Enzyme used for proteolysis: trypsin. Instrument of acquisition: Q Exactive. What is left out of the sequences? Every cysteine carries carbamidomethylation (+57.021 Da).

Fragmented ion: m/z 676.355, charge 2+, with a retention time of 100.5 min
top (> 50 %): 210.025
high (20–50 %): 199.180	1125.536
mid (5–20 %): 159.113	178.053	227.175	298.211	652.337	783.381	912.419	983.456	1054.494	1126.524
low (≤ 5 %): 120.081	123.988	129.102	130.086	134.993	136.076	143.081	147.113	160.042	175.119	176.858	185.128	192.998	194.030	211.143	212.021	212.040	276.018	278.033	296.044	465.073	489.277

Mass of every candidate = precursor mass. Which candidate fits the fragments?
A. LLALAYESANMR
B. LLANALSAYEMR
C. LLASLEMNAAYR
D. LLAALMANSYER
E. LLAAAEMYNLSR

Choice E (LLAAAEMYNLSR). Count of matched b and y ions: 5 for A, 5 for B, 5 for C, 6 for D and 10 for E.

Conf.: 0.99
Peak labels:
175.119 → y1 +R
489.277 → y4 +NLS
652.337 → y5 +Y
783.381 → y6 +M
912.419 → y7 +E
983.456 → y8 +A
1054.494 → y9 +A
1125.536 → y10 +A
227.175 → b2 +LL
298.211 → b3 +A
199.180 → a2
143.081 → internal-AA
185.128 → internal-LA
136.076 → immonium Y